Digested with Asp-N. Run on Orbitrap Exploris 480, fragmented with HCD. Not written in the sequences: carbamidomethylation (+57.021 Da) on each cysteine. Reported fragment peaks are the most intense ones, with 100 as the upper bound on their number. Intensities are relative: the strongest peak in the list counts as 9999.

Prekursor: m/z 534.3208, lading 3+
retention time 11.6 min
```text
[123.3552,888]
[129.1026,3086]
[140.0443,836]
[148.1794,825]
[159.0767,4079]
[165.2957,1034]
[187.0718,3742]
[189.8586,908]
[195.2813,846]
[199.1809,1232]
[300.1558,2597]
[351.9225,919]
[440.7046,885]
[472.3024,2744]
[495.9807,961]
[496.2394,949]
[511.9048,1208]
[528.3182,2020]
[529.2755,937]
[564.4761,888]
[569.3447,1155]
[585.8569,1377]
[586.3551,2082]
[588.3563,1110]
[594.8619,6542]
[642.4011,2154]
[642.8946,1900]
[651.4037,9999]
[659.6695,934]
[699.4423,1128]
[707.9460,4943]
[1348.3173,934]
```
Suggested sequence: DAILLSLTRKVKM(ox)P
Reliability: 60%
Precursor neutral mass: 1599.941 Da
Assignments: y(10)++ (594.8619), y(11)++ (651.4037), y(12)++ (707.9460), y(12)+++ (472.3024), y(13)+++ (495.9807), b(2)+ (187.0718), b(3)+ (300.1558), y(10)-H2O++ (585.8569), y(11)-H2O++ (642.4011), y(11)-NH3++ (642.8946), a(2)+ (159.0767), parent-H2O+++ (528.3182)